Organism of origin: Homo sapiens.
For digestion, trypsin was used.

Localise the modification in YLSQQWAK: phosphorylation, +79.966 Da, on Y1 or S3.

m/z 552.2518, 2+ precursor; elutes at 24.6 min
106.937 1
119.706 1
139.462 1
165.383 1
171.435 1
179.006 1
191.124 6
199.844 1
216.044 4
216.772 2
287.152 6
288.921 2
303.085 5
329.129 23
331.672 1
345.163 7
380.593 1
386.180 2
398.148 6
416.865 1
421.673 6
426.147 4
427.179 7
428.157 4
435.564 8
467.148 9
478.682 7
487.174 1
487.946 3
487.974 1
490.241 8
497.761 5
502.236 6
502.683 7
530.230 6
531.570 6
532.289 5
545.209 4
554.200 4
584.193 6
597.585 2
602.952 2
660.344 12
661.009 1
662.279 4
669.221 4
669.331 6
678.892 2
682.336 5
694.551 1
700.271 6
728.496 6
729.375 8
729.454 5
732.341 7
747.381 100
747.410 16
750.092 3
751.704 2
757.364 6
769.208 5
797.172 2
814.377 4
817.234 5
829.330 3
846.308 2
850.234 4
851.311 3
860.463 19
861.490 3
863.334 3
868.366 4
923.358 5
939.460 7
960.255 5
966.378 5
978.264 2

It sits on Y1: Y[Phospho]LSQQWAK. Evidence: y6 at 747.381 and y7 at 860.463. Fits Y1. Does not fit S3.

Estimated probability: 0.99
Peak labels:
y4 532.289
y5 660.344
y6 747.381
y7 860.463
b5 700.271
y6-H2O 729.375
b3-H2O 426.147
b4-H2O 554.200
a1 216.044
a2 329.129
int. QWA 386.180